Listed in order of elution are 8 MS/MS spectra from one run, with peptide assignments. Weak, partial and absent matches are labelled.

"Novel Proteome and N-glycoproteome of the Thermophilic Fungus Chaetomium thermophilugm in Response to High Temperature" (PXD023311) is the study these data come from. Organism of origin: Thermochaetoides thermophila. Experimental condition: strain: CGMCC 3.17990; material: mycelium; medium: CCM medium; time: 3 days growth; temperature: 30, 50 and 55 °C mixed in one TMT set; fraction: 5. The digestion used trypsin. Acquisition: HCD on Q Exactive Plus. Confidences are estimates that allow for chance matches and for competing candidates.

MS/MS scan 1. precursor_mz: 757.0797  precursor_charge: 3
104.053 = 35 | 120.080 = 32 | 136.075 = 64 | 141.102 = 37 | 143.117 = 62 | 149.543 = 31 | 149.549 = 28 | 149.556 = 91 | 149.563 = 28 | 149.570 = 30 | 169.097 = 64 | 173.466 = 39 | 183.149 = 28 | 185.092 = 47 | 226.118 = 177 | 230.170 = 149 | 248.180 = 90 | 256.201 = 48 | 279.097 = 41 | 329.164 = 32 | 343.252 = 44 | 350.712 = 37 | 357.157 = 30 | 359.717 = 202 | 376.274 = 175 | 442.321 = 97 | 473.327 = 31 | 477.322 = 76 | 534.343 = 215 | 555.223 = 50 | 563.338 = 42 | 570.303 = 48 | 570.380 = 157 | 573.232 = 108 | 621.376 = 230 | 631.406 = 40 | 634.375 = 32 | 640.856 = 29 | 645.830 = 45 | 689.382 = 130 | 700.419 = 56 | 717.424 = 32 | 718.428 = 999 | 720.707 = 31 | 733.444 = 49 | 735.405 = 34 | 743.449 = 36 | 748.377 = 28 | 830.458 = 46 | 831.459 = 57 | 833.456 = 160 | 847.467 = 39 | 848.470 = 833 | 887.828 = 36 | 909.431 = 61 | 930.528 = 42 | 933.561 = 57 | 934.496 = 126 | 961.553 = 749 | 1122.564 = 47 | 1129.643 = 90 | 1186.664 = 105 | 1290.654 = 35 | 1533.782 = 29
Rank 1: (tmt)-LVQYDLPAGM(ox)TDPSGTK(tmt) selected as M+2
Estimated confidence: highly likely, 90%
Residues the ladder does not order: P7-A8
Assigned peaks:
104.053 = 35 (immonium M) | 120.080 = 32 (unknown) | 136.075 = 64 (immonium Y) | 141.102 = 37 (int(PA-CO)) | 143.117 = 62 (unknown) | 149.543 = 31 (unknown) | 149.549 = 28 (unknown) | 149.556 = 91 (unknown) | 149.563 = 28 (unknown) | 149.570 = 30 (unknown) | 169.097 = 64 (int(PA)) | 173.466 = 39 (unknown) | 183.149 = 28 (unknown) | 185.092 = 47 (int(PS)) | 226.118 = 177 (int(PAG)) | 230.170 = 149 (whole tag) | 248.180 = 90 (unknown) | 256.201 = 48 (unknown) | 279.097 = 41 (int(YD)) | 329.164 = 32 (unknown) | 343.252 = 44 (b1) | 350.712 = 37 (y5-H2O++) | 357.157 = 30 (unknown) | 359.717 = 202 (y5++) | 376.274 = 175 (y1) | 442.321 = 97 (b2) | 473.327 = 31 (unknown) | 477.322 = 76 (y2) | 534.343 = 215 (y3) | 555.223 = 50 (unknown) | 563.338 = 42 (unknown) | 570.303 = 48 (unknown) | 570.380 = 157 (b3) | 573.232 = 108 (unknown) | 621.376 = 230 (y4) | 631.406 = 40 (unknown) | 634.375 = 32 (unknown) | 640.856 = 29 (unknown) | 645.830 = 45 (unknown) | 689.382 = 130 (unknown) | 700.419 = 56 (y5-H2O) | 717.424 = 32 (unknown) | 718.428 = 999 (y5) | 720.707 = 31 (unknown) | 733.444 = 49 (b4) | 735.405 = 34 (unknown) | 743.449 = 36 (unknown) | 748.377 = 28 (unknown) | 830.458 = 46 (b5-H2O) | 831.459 = 57 (b5-H2O isotope) | 833.456 = 160 (y6) | 847.467 = 39 (unknown) | 848.470 = 833 (b5) | 887.828 = 36 (unknown) | 909.431 = 61 (unknown) | 930.528 = 42 (unknown) | 933.561 = 57 (a6) | 934.496 = 126 (y7) | 961.553 = 749 (b6) | 1122.564 = 47 (unknown) | 1129.643 = 90 (b8) | 1186.664 = 105 (b9) | 1290.654 = 35 (unknown) | 1533.782 = 29 (unknown)

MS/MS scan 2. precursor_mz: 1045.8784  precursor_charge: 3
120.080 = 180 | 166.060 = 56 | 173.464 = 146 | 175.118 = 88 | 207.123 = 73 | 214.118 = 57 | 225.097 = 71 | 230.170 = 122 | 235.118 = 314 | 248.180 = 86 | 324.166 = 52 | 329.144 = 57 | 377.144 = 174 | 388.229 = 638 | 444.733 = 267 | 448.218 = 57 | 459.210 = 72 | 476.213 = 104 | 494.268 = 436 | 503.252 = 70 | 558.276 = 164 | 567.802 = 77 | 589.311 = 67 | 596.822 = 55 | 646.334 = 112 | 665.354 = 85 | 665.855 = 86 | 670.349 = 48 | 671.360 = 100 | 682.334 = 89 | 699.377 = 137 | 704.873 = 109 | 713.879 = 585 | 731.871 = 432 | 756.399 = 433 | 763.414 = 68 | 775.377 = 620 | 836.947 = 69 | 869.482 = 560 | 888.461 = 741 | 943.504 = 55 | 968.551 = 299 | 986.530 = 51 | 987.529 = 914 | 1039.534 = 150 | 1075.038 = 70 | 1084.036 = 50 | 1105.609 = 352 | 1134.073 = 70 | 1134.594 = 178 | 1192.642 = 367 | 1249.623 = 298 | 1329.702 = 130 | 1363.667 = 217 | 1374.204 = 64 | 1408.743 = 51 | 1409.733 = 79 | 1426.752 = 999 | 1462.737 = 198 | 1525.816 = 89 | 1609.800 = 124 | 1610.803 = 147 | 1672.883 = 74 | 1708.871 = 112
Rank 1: (tmt)-GSNTGELVFDNVFVPHSHVLGPVN(deam)GGVR selected as M+1
Estimated confidence: highly likely, 90%
Residues the ladder does not order: G1-T4, P22-V23, G25-V27
Assigned peaks:
120.080 = 180 (immonium F) | 166.060 = 56 (unknown) | 173.464 = 146 (unknown) | 175.118 = 88 (y1) | 207.123 = 73 (int(PH-CO)) | 214.118 = 57 (int(NV)) | 225.097 = 71 (int(HS)) | 230.170 = 122 (whole tag) | 235.118 = 314 (int(PH)) | 248.180 = 86 (unknown) | 324.166 = 52 (int(SHV)) | 329.144 = 57 (int(DNV)) | 377.144 = 174 (int(FDN)) | 388.229 = 638 (y4) | 444.733 = 267 (unknown) | 448.218 = 57 (unknown) | 459.210 = 72 (int(PHSH)) | 476.213 = 104 (int(VFDN)) | 494.268 = 436 (unknown) | 503.252 = 70 (y5) | 558.276 = 164 (int(PHSHV)) | 567.802 = 77 (unknown) | 589.311 = 67 (b4) | 596.822 = 55 (y12++) | 646.334 = 112 (b5) | 665.354 = 85 (y13++) | 665.855 = 86 (y13++ isotope) | 670.349 = 48 (unknown) | 671.360 = 100 (int(PHSHVL)) | 682.334 = 89 (unknown) | 699.377 = 137 (y7) | 704.873 = 109 (y14-H2O++) | 713.879 = 585 (y14++) | 731.871 = 432 (unknown) | 756.399 = 433 (y8) | 763.414 = 68 (y15++) | 775.377 = 620 (b6) | 836.947 = 69 (y16++) | 869.482 = 560 (y9) | 888.461 = 741 (b7) | 943.504 = 55 (y18++) | 968.551 = 299 (y10) | 986.530 = 51 (unknown) | 987.529 = 914 (b8) | 1039.534 = 150 (prec-H2O+++) | 1075.038 = 70 (b18-H2O++) | 1084.036 = 50 (b18++) | 1105.609 = 352 (y11) | 1134.073 = 70 (unknown) | 1134.594 = 178 (b9) | 1192.642 = 367 (y12) | 1249.623 = 298 (b10) | 1329.702 = 130 (y13) | 1363.667 = 217 (b11) | 1374.204 = 64 (b24++) | 1408.743 = 51 (y14-H2O) | 1409.733 = 79 (y14-NH3) | 1426.752 = 999 (y14) | 1462.737 = 198 (b12) | 1525.816 = 89 (y15) | 1609.800 = 124 (b13) | 1610.803 = 147 (b13 isotope) | 1672.883 = 74 (y16) | 1708.871 = 112 (b14)

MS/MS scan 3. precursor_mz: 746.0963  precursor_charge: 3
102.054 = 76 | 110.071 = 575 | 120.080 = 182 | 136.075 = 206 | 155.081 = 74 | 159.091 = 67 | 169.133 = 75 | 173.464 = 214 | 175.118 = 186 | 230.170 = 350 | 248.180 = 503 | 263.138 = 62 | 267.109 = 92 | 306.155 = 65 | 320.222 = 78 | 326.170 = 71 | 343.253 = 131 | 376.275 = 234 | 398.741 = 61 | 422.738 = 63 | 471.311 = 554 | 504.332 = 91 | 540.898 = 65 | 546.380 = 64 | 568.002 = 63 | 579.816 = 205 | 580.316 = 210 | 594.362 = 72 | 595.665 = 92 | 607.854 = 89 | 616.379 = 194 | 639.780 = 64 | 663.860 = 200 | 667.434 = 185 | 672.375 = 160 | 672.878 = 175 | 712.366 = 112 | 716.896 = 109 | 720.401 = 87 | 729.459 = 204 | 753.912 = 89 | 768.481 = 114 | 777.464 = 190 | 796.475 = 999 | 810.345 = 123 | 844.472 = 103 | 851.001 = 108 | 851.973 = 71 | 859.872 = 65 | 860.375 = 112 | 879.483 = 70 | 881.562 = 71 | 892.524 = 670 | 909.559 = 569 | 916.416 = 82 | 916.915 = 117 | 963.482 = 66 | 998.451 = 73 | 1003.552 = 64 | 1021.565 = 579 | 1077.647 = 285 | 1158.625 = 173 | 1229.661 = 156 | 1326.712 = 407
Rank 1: (tmt)-LQPVEIPAHEYLTLVQR selected as M+1
Estimated confidence: almost certain, 99%
Residues the ladder does not order: P3-V4, T13-Q16
Assigned peaks:
102.054 = 76 (immonium E) | 110.071 = 575 (immonium H) | 120.080 = 182 (unknown) | 136.075 = 206 (immonium Y) | 155.081 = 74 (unknown) | 159.091 = 67 (unknown) | 169.133 = 75 (unknown) | 173.464 = 214 (unknown) | 175.118 = 186 (y1) | 230.170 = 350 (whole tag) | 248.180 = 503 (unknown) | 263.138 = 62 (unknown) | 267.109 = 92 (int(HE)) | 306.155 = 65 (int(PAH)) | 320.222 = 78 (unknown) | 326.170 = 71 (int(PVE)) | 343.253 = 131 (b1) | 376.275 = 234 (unknown) | 398.741 = 61 (unknown) | 422.738 = 63 (unknown) | 471.311 = 554 (b2) | 504.332 = 91 (unknown) | 540.898 = 65 (unknown) | 546.380 = 64 (unknown) | 568.002 = 63 (unknown) | 579.816 = 205 (y9++) | 580.316 = 210 (y9++ isotope) | 594.362 = 72 (unknown) | 595.665 = 92 (unknown) | 607.854 = 89 (b9++) | 616.379 = 194 (y5) | 639.780 = 64 (unknown) | 663.860 = 200 (y11++) | 667.434 = 185 (b4) | 672.375 = 160 (b10++) | 672.878 = 175 (b10++ isotope) | 712.366 = 112 (unknown) | 716.896 = 109 (unknown) | 720.401 = 87 (y12++) | 729.459 = 204 (y6) | 753.912 = 89 (b11++) | 768.481 = 114 (a5) | 777.464 = 190 (unknown) | 796.475 = 999 (b5) | 810.345 = 123 (unknown) | 844.472 = 103 (unknown) | 851.001 = 108 (unknown) | 851.973 = 71 (b13-H2O++) | 859.872 = 65 (unknown) | 860.375 = 112 (unknown) | 879.483 = 70 (unknown) | 881.562 = 71 (a6) | 892.524 = 670 (y7) | 909.559 = 569 (b6) | 916.416 = 82 (unknown) | 916.915 = 117 (unknown) | 963.482 = 66 (unknown) | 998.451 = 73 (unknown) | 1003.552 = 64 (y8-H2O) | 1021.565 = 579 (y8) | 1077.647 = 285 (b8) | 1158.625 = 173 (y9) | 1229.661 = 156 (y10) | 1326.712 = 407 (y11)

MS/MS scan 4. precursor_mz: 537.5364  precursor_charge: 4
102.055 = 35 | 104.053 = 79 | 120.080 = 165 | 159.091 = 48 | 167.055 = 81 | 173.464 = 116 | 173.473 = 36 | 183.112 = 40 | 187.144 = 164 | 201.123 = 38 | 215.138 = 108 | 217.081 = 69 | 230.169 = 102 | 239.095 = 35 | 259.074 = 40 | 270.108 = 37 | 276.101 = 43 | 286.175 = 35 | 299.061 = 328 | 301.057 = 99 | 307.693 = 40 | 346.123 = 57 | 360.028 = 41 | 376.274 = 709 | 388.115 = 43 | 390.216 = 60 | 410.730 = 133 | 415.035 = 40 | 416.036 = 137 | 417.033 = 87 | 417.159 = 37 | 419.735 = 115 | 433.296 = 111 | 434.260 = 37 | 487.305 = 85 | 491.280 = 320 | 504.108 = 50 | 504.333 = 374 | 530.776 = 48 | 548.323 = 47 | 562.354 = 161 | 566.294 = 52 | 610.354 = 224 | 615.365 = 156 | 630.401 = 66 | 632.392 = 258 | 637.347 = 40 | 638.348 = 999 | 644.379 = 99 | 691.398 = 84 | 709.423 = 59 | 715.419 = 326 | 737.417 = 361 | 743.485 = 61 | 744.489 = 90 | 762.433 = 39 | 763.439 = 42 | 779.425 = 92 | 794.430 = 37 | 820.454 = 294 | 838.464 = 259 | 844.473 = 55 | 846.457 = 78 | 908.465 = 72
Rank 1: (tmt)-GFGFVTLASEEM(ox)QQK(tmt) selected as M+1
Estimated confidence: almost certain, 99%
Residues the ladder does not order: G1-F2, L7-E10
Assigned peaks:
102.055 = 35 (immonium E) | 104.053 = 79 (immonium M) | 120.080 = 165 (immonium F) | 159.091 = 48 (unknown) | 167.055 = 81 (unknown) | 173.464 = 116 (unknown) | 173.473 = 36 (unknown) | 183.112 = 40 (int(VT-H2O)) | 187.144 = 164 (int(TL-CO)) | 201.123 = 38 (int(VT)) | 215.138 = 108 (int(TL)) | 217.081 = 69 (int(SE)) | 230.169 = 102 (whole tag) | 239.095 = 35 (unknown) | 259.074 = 40 (unknown) | 270.108 = 37 (unknown) | 276.101 = 43 (int(M(ox)Q)) | 286.175 = 35 (int(TLA)) | 299.061 = 328 (unknown) | 301.057 = 99 (unknown) | 307.693 = 40 (unknown) | 346.123 = 57 (int(SEE)) | 360.028 = 41 (unknown) | 376.274 = 709 (y1) | 388.115 = 43 (unknown) | 390.216 = 60 (y4++) | 410.730 = 133 (unknown) | 415.035 = 40 (unknown) | 416.036 = 137 (unknown) | 417.033 = 87 (unknown) | 417.159 = 37 (int(ASEE)) | 419.735 = 115 (unknown) | 433.296 = 111 (unknown) | 434.260 = 37 (b2) | 487.305 = 85 (y2-NH3) | 491.280 = 320 (b3) | 504.108 = 50 (unknown) | 504.333 = 374 (y2) | 530.776 = 48 (unknown) | 548.323 = 47 (unknown) | 562.354 = 161 (unknown) | 566.294 = 52 (unknown) | 610.354 = 224 (a4) | 615.365 = 156 (y3-NH3) | 630.401 = 66 (unknown) | 632.392 = 258 (y3) | 637.347 = 40 (unknown) | 638.348 = 999 (b4) | 644.379 = 99 (unknown) | 691.398 = 84 (unknown) | 709.423 = 59 (a5) | 715.419 = 326 (unknown) | 737.417 = 361 (b5) | 743.485 = 61 (unknown) | 744.489 = 90 (unknown) | 762.433 = 39 (unknown) | 763.439 = 42 (unknown) | 779.425 = 92 (y4) | 794.430 = 37 (unknown) | 820.454 = 294 (b6-H2O) | 838.464 = 259 (b6) | 844.473 = 55 (y5-CH4SO) | 846.457 = 78 (unknown) | 908.465 = 72 (y5)

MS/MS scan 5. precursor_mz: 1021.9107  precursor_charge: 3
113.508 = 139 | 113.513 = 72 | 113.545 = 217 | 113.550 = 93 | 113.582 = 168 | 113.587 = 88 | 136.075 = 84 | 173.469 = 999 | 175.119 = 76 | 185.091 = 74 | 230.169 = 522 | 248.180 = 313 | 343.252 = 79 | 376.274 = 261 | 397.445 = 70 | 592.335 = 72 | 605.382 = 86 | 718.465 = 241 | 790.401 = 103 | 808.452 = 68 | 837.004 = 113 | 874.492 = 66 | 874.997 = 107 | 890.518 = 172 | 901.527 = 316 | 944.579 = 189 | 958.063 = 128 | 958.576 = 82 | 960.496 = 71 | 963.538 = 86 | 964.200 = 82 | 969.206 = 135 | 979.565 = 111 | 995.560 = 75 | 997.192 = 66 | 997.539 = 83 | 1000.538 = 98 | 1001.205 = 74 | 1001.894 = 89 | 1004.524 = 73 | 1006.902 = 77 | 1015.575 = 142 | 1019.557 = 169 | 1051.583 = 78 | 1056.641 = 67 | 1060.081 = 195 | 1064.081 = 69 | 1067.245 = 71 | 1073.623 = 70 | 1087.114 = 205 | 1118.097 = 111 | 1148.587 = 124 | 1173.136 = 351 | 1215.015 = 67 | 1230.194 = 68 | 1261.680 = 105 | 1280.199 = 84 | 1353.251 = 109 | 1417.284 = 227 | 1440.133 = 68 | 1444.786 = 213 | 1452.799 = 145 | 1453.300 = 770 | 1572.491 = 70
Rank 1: (tmt)-EK(tmt)LDELEK(tmt)ELEEGDITQK(tmt) selected as M+1
Estimated confidence: almost certain, 99%
Residues the ladder does not order: E1-D4, L6-E7, G13-D14
Assigned peaks:
113.508 = 139 (unknown) | 113.513 = 72 (unknown) | 113.545 = 217 (unknown) | 113.550 = 93 (unknown) | 113.582 = 168 (unknown) | 113.587 = 88 (unknown) | 136.075 = 84 (unknown) | 173.469 = 999 (unknown) | 175.119 = 76 (unknown) | 185.091 = 74 (unknown) | 230.169 = 522 (whole tag) | 248.180 = 313 (unknown) | 343.252 = 79 (unknown) | 376.274 = 261 (y1) | 397.445 = 70 (unknown) | 592.335 = 72 (unknown) | 605.382 = 86 (y3) | 718.465 = 241 (y4) | 790.401 = 103 (unknown) | 808.452 = 68 (unknown) | 837.004 = 113 (b8++) | 874.492 = 66 (y11++) | 874.997 = 107 (y11++ isotope) | 890.518 = 172 (y6) | 901.527 = 316 (b9++) | 944.579 = 189 (b4) | 958.063 = 128 (b10++) | 958.576 = 82 (unknown) | 960.496 = 71 (unknown) | 963.538 = 86 (unknown) | 964.200 = 82 (unknown) | 969.206 = 135 (unknown) | 979.565 = 111 (unknown) | 995.560 = 75 (y13++) | 997.192 = 66 (unknown) | 997.539 = 83 (unknown) | 1000.538 = 98 (unknown) | 1001.205 = 74 (unknown) | 1001.894 = 89 (unknown) | 1004.524 = 73 (unknown) | 1006.902 = 77 (unknown) | 1015.575 = 142 (prec-H2O+++) | 1019.557 = 169 (y7) | 1051.583 = 78 (unknown) | 1056.641 = 67 (unknown) | 1060.081 = 195 (y14++) | 1064.081 = 69 (unknown) | 1067.245 = 71 (unknown) | 1073.623 = 70 (b5) | 1087.114 = 205 (b12++) | 1118.097 = 111 (unknown) | 1148.587 = 124 (y8) | 1173.136 = 351 (b14++) | 1215.015 = 67 (unknown) | 1230.194 = 68 (unknown) | 1261.680 = 105 (y9) | 1280.199 = 84 (b16++) | 1353.251 = 109 (unknown) | 1417.284 = 227 (unknown) | 1440.133 = 68 (unknown) | 1444.786 = 213 (unknown) | 1452.799 = 145 (unknown) | 1453.300 = 770 (unknown) | 1572.491 = 70 (unknown)

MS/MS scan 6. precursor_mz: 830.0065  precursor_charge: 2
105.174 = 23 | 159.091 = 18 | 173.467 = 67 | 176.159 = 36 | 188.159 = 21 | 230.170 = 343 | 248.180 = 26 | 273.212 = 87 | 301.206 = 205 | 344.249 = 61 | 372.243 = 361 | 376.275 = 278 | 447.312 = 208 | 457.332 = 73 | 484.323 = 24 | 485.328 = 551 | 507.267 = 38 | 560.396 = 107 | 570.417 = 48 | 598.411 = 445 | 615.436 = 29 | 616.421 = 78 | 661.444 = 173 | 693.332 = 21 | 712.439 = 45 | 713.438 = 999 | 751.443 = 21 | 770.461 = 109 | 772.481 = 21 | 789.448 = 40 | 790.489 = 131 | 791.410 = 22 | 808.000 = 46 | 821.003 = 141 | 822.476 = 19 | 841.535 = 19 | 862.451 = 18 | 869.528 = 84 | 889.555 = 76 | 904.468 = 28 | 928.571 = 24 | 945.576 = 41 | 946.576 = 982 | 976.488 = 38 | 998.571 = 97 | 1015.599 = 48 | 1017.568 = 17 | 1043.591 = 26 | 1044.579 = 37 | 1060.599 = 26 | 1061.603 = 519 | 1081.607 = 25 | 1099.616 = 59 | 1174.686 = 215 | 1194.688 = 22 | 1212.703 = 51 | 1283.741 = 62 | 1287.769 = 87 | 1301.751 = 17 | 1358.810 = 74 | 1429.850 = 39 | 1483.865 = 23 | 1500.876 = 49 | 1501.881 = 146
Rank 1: (tmt)-AALLN(deam)GVETLAK(tmt)
Estimated confidence: almost certain, 99%
Residues the ladder does not order: none
Assigned peaks:
105.174 = 23 (unknown) | 159.091 = 18 (unknown) | 173.467 = 67 (unknown) | 176.159 = 36 (unknown) | 188.159 = 21 (unknown) | 230.170 = 343 (whole tag) | 248.180 = 26 (unknown) | 273.212 = 87 (a1) | 301.206 = 205 (b1) | 344.249 = 61 (a2) | 372.243 = 361 (b2) | 376.275 = 278 (y1) | 447.312 = 208 (y2) | 457.332 = 73 (a3) | 484.323 = 24 (unknown) | 485.328 = 551 (b3) | 507.267 = 38 (unknown) | 560.396 = 107 (y3) | 570.417 = 48 (a4) | 598.411 = 445 (b4) | 615.436 = 29 (unknown) | 616.421 = 78 (unknown) | 661.444 = 173 (y4) | 693.332 = 21 (unknown) | 712.439 = 45 (unknown) | 713.438 = 999 (b5) | 751.443 = 21 (unknown) | 770.461 = 109 (b6) | 772.481 = 21 (y5-H2O) | 789.448 = 40 (unknown) | 790.489 = 131 (y5) | 791.410 = 22 (unknown) | 808.000 = 46 (unknown) | 821.003 = 141 (prec-H2O++) | 822.476 = 19 (unknown) | 841.535 = 19 (a7) | 862.451 = 18 (unknown) | 869.528 = 84 (b7) | 889.555 = 76 (y6) | 904.468 = 28 (unknown) | 928.571 = 24 (y7-H2O) | 945.576 = 41 (unknown) | 946.576 = 982 (y7) | 976.488 = 38 (unknown) | 998.571 = 97 (b8) | 1015.599 = 48 (unknown) | 1017.568 = 17 (unknown) | 1043.591 = 26 (y8-H2O) | 1044.579 = 37 (y8-NH3) | 1060.599 = 26 (unknown) | 1061.603 = 519 (y8) | 1081.607 = 25 (b9-H2O) | 1099.616 = 59 (b9) | 1174.686 = 215 (y9) | 1194.688 = 22 (b10-H2O) | 1212.703 = 51 (b10) | 1283.741 = 62 (b11) | 1287.769 = 87 (y10) | 1301.751 = 17 (unknown) | 1358.810 = 74 (y11) | 1429.850 = 39 (unknown) | 1483.865 = 23 (unknown) | 1500.876 = 49 (unknown) | 1501.881 = 146 (unknown)

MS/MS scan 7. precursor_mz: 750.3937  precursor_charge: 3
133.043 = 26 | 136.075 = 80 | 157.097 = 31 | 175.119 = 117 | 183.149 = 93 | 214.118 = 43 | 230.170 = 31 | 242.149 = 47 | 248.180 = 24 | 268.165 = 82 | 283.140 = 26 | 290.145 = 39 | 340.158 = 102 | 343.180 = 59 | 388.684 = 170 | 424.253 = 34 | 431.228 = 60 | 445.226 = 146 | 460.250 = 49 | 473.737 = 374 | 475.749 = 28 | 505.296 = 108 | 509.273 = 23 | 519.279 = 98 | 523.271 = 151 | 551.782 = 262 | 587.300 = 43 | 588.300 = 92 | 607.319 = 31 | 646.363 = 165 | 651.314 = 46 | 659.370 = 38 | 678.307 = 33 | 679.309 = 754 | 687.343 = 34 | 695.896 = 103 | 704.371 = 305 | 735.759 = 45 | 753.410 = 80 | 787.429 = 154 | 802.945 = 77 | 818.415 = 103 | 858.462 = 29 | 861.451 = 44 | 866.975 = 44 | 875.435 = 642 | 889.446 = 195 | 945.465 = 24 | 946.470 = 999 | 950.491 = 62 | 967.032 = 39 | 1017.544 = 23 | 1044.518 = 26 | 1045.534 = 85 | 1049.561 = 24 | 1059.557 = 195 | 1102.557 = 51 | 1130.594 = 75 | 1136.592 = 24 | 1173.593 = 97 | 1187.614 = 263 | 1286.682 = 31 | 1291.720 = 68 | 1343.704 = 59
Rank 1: (tmt)-MSAC(cam)P(ox)LGVGALAGNPFGIDR selected as M+1
Estimated confidence: more likely than not, 80%
Alternatives: (tmt)-MSAC(cam)PLGVGALAGNP(ox)FGIDR selected as M+1 (less likely, 5%)
Positional isomers that this scan does not fully resolve.
Assigned peaks, taking the likeliest candidate:
133.043 = 26 (immonium C(cam)) | 136.075 = 80 (unknown) | 157.097 = 31 (int(GV)) | 175.119 = 117 (y1) | 183.149 = 93 (unknown) | 214.118 = 43 (int(GVG)) | 230.170 = 31 (whole tag) | 242.149 = 47 (int(GAL)) | 248.180 = 24 (unknown) | 268.165 = 82 (unknown) | 283.140 = 26 (unknown) | 290.145 = 39 (y2) | 340.158 = 102 (int(AGNP)) | 343.180 = 59 (unknown) | 388.684 = 170 (unknown) | 424.253 = 34 (unknown) | 431.228 = 60 (unknown) | 445.226 = 146 (unknown) | 460.250 = 49 (y4) | 473.737 = 374 (y9++) | 475.749 = 28 (unknown) | 505.296 = 108 (unknown) | 509.273 = 23 (unknown) | 519.279 = 98 (b3) | 523.271 = 151 (unknown) | 551.782 = 262 (unknown) | 587.300 = 43 (unknown) | 588.300 = 92 (unknown) | 607.319 = 31 (y5) | 646.363 = 165 (unknown) | 651.314 = 46 (a4) | 659.370 = 38 (unknown) | 678.307 = 33 (unknown) | 679.309 = 754 (b4) | 687.343 = 34 (y6-NH3) | 695.896 = 103 (unknown) | 704.371 = 305 (y6) | 735.759 = 45 (unknown) | 753.410 = 80 (unknown) | 787.429 = 154 (unknown) | 802.945 = 77 (unknown) | 818.415 = 103 (y7) | 858.462 = 29 (unknown) | 861.451 = 44 (unknown) | 866.975 = 44 (unknown) | 875.435 = 642 (y8) | 889.446 = 195 (unknown) | 945.465 = 24 (unknown) | 946.470 = 999 (y9) | 950.491 = 62 (unknown) | 967.032 = 39 (unknown) | 1017.544 = 23 (unknown) | 1044.518 = 26 (unknown) | 1045.534 = 85 (unknown) | 1049.561 = 24 (unknown) | 1059.557 = 195 (y10) | 1102.557 = 51 (unknown) | 1130.594 = 75 (y11) | 1136.592 = 24 (unknown) | 1173.593 = 97 (unknown) | 1187.614 = 263 (y12) | 1286.682 = 31 (y13) | 1291.720 = 68 (unknown) | 1343.704 = 59 (y14)

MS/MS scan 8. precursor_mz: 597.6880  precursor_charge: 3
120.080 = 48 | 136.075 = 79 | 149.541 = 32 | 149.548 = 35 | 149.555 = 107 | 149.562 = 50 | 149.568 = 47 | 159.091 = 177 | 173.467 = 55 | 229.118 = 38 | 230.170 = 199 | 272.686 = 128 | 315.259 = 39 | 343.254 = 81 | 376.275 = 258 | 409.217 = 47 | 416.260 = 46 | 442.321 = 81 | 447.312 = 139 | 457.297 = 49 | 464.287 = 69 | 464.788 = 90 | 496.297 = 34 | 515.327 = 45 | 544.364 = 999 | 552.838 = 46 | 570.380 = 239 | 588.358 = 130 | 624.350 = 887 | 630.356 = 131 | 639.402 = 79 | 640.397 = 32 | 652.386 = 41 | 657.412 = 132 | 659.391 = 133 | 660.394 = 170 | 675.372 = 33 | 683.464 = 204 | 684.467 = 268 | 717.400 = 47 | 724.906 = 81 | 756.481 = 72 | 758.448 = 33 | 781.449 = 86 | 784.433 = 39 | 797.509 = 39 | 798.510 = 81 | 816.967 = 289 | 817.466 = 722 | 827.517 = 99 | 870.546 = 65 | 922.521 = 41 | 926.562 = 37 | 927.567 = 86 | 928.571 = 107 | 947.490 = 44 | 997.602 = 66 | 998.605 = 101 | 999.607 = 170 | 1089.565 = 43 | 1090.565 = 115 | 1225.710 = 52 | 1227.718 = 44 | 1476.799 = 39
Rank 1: (tmt)-LVQLWGAIDPAK(tmt) + a sodium ion in place of a proton (+21.982 Da) (site open)
Estimated confidence: highly likely, 90%
Assigned peaks:
120.080 = 48 (unknown) | 136.075 = 79 (unknown) | 149.541 = 32 (unknown) | 149.548 = 35 (unknown) | 149.555 = 107 (unknown) | 149.562 = 50 (unknown) | 149.568 = 47 (unknown) | 159.091 = 177 (immonium W) | 173.467 = 55 (unknown) | 229.118 = 38 (unknown) | 230.170 = 199 (whole tag) | 272.686 = 128 (y3++) | 315.259 = 39 (a1) | 343.254 = 81 (b1) | 376.275 = 258 (y1) | 409.217 = 47 (unknown) | 416.260 = 46 (unknown) | 442.321 = 81 (b2) | 447.312 = 139 (y2) | 457.297 = 49 (unknown) | 464.287 = 69 (unknown) | 464.788 = 90 (unknown) | 496.297 = 34 (unknown) | 515.327 = 45 (unknown) | 544.364 = 999 (y3) | 552.838 = 46 (unknown) | 570.380 = 239 (b3) | 588.358 = 130 (unknown) | 624.350 = 887 (unknown) | 630.356 = 131 (unknown) | 639.402 = 79 (unknown) | 640.397 = 32 (unknown) | 652.386 = 41 (unknown) | 657.412 = 132 (unknown) | 659.391 = 133 (unknown) | 660.394 = 170 (unknown) | 675.372 = 33 (y10++) | 683.464 = 204 (b4) | 684.467 = 268 (unknown) | 717.400 = 47 (unknown) | 724.906 = 81 (y11++) | 756.481 = 72 (unknown) | 758.448 = 33 (unknown) | 781.449 = 86 (unknown) | 784.433 = 39 (unknown) | 797.509 = 39 (unknown) | 798.510 = 81 (unknown) | 816.967 = 289 (unknown) | 817.466 = 722 (unknown) | 827.517 = 99 (unknown) | 870.546 = 65 (unknown) | 922.521 = 41 (y7) | 926.562 = 37 (b6) | 927.567 = 86 (unknown) | 928.571 = 107 (unknown) | 947.490 = 44 (unknown) | 997.602 = 66 (b7) | 998.605 = 101 (unknown) | 999.607 = 170 (unknown) | 1089.565 = 43 (unknown) | 1090.565 = 115 (unknown) | 1225.710 = 52 (unknown) | 1227.718 = 44 (unknown) | 1476.799 = 39 (unknown)